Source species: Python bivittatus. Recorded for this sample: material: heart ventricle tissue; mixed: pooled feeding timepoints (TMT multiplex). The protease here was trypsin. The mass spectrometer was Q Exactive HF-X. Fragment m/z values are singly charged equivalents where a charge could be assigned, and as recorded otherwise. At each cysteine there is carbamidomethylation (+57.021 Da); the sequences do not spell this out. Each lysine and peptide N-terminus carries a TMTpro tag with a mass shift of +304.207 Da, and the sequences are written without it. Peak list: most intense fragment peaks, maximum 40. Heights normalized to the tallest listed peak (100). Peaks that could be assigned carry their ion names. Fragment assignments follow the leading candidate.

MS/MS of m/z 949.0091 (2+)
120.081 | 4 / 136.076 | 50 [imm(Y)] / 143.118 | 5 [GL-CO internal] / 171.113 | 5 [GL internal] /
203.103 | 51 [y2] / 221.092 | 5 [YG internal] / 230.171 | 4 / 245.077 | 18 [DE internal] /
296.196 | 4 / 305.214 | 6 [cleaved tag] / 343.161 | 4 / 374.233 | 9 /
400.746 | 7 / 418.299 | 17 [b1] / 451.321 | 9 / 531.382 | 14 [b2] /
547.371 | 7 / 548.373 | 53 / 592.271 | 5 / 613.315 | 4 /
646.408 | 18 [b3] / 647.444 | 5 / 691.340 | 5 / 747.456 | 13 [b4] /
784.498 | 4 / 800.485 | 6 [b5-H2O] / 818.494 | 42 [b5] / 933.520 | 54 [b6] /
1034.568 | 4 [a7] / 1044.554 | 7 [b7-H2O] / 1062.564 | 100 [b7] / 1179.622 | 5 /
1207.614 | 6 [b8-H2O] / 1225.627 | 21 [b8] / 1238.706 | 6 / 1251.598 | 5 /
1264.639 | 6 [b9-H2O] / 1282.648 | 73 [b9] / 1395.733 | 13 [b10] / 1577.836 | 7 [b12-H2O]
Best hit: ILDTADEYGLLSVPS
Estimated confidence: 0.99
Modified residues: only the fixed ones
Chemical formula: C79[13C]7H138N16[15N]2O29
Mass error: -0.9 ppm
Bonds covered: 11 of 14
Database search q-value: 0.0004
Organism: Python bivittatus
Precursor neutral mass: 1896.004 Da
Stretches of unproven order: L11-V13, P14-S15